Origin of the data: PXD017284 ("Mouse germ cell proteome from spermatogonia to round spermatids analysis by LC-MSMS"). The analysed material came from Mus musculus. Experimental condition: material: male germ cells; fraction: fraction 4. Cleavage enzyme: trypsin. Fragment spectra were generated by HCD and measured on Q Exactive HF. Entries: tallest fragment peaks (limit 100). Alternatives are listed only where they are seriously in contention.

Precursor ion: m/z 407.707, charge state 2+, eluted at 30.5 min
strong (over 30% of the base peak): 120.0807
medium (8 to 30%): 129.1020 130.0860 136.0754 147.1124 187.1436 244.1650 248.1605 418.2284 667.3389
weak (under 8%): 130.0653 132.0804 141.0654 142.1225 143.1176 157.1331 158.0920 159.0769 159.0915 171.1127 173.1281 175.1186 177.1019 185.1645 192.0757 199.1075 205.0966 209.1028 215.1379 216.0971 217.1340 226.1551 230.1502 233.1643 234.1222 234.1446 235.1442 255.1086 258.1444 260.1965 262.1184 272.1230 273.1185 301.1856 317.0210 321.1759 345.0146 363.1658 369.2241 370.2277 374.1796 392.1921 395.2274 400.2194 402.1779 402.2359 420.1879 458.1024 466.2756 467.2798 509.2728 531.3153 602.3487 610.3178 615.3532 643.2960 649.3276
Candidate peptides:
- FGTNFTK (0.99)
Modifications: none; Elemental formula: C38H55N9O11; Calculated mass: 813.4021 Da; Explained intensity: 59%; Precursor neutral mass: 813.399 Da; Order not shown by the fragments: none
Fragment assignments: 120.0807 Imm-F, 129.1020 y1-H2O, 130.0860 y1-NH3, 141.0654 GT-H2O internal, 147.1124 y1, 159.0769 GT internal, 177.1019 a2, 205.0966 b2, 216.0971 TN internal, 230.1502 y2-H2O, 234.1222 NF-CO internal, 248.1605 y2, 255.1086 GTN-H2O internal, 262.1184 NF internal, 273.1185 GTN internal, 363.1658 TNF internal, 392.1921 a4, 395.2274 y3, 402.1779 b4-H2O, 420.1879 b4, 509.2728 y4, 610.3178 y5, 649.3276 y6-H2O, 667.3389 y6